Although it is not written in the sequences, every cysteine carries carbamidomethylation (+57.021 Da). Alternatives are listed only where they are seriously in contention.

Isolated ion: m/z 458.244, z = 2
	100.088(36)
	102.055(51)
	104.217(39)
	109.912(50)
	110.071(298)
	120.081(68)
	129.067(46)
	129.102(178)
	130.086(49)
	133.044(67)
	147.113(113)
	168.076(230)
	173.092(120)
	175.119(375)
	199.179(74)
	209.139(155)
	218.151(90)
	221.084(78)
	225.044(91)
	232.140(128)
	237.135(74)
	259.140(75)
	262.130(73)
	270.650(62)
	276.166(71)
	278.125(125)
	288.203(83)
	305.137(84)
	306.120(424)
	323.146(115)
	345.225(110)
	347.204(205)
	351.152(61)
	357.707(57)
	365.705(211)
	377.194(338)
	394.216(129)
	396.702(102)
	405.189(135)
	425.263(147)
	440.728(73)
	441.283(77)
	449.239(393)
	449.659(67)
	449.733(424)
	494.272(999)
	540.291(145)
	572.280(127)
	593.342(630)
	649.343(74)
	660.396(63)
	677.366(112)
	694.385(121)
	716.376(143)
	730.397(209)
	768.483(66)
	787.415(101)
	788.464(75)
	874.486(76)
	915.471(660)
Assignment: QGHVFATR
Estimated probability: 99%
Modified residues: none; Elemental formula: C40H62N14O11; Theoretical neutral mass: 914.4722 Da; Explained intensity: 57%; Taxon: Drosophila melanogaster
Peak identities:
110.071 → immonium H
120.081 → immonium F
168.076 → b2-H2O
173.092 → int. AT
175.119 → y1
209.139 → int. HV-CO
237.135 → int. HV
259.140 → y2-NH3
276.166 → y2
305.137 → b3-H2O
306.120 → b3-NH3
323.146 → b3
347.204 → y3
365.705 → y6++
394.216 → y7++
405.189 → b4-NH3
449.239 → prec-H2O++
449.733 → prec-NH3++
494.272 → y4
593.342 → y5
730.397 → y6
787.415 → y7

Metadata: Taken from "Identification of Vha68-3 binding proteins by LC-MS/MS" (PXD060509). In terms of species, the sample is from Drosophila melanogaster. Sample conditions: strain: S2 cell line; material: cells; extract: anti-HA immunoprecipitate, in-gel digest. The digest was prepared with trypsin. Note that the instrument was Orbitrap Fusion Lumos. These are deconvoluted peaks, so an ion of higher charge, the precursor included, can appear at its 1+ m/z.